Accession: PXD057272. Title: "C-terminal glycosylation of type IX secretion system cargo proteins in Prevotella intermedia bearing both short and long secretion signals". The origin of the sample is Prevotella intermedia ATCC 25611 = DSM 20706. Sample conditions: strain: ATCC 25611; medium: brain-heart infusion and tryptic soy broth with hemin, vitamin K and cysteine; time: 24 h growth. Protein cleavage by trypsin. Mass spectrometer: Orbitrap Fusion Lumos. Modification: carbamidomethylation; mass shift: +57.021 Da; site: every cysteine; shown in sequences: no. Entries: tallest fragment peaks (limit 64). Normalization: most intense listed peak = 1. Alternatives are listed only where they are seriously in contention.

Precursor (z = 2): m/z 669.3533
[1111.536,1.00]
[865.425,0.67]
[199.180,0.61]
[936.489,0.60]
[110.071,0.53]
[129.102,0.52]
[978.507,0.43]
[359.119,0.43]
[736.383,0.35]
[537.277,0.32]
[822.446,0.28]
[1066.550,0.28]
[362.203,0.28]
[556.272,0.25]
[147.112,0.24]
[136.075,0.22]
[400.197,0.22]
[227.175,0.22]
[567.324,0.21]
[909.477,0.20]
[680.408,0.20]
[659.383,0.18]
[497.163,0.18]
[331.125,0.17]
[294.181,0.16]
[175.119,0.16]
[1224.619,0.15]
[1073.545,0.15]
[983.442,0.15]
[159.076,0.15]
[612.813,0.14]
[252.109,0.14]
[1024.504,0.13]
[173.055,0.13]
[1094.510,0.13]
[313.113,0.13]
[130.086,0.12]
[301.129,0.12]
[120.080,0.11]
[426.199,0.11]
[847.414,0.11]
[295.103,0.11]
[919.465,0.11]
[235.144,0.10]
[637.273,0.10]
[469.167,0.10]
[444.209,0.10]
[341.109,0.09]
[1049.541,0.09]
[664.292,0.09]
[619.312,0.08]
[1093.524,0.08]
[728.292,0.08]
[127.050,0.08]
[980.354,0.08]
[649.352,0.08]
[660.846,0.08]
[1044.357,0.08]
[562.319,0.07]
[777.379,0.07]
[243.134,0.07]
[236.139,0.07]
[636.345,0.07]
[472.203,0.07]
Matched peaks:
y1: 147.112
y4: 567.324
y5: 680.408
y7: 909.477
y8: 1024.504
y9: 1111.536
y9 2+: 556.272
y10: 1224.619
y10 2+: 612.813
b2: 227.175
y1-H2O: 129.102
y1-NH3: 130.086
y9-H2O: 1093.524
y9-NH3: 1094.510
a2: 199.180
precursor-NH3 2+: 660.846
internal NDIT: 444.209
imm. Y: 136.075
Interpretation: ILSDNDITYRK (99%)
Modifications: none; Molecular formula: C58H96N16O20; Error: -5.0 ppm; Bond coverage: 7 of 10; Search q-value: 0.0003; Order not shown by the fragments: N5-D6, T8-R10
Probable second peptide in the scan: VYHNYSVNALR (2+), giving y1 175.119, b3 400.197, y6 659.383, y7 822.446, y8 936.489, y9 1073.545